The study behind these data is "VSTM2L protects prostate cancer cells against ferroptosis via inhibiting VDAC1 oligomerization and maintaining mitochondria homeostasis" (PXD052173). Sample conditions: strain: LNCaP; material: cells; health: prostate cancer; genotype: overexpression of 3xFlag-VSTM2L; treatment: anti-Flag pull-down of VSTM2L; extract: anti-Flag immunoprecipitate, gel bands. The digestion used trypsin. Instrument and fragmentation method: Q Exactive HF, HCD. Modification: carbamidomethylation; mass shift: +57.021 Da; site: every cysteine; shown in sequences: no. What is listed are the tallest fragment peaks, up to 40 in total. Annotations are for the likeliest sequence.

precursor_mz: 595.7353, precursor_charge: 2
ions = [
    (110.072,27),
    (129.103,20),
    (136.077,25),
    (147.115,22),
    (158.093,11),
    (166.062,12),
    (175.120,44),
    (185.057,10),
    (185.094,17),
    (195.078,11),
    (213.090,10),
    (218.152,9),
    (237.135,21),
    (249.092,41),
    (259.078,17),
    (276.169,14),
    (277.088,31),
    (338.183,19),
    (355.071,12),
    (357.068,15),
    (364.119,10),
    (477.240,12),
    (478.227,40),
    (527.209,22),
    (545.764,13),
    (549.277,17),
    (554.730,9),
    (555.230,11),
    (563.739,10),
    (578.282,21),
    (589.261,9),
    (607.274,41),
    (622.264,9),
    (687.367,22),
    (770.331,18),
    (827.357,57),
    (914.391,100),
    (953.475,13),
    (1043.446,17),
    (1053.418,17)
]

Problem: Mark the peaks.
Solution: {"175.120": "y1 +R", "478.227": "y4 +SSE", "607.274": "y5 +E", "770.331": "y6 +Y", "827.357": "y7 +G", "914.391": "y8 +S", "1043.446": "y9 +E", "277.088": "b2 +M(ox)E", "364.119": "b3 +S", "158.093": "y1-NH3", "589.261": "y5-H2O", "213.090": "b2-CH4SO", "259.078": "b2-H2O", "249.092": "a2", "563.739": "precursor-CH4SO++", "136.077": "imm. Y"}

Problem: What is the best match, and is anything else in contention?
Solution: M(ox)ESGYESSER
Match confidence: 99%
Also possible: none close

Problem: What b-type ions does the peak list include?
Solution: b2 and b3.

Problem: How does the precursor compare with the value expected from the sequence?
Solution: With a calculated m/z of 595.7351, the error comes to +0.3 ppm.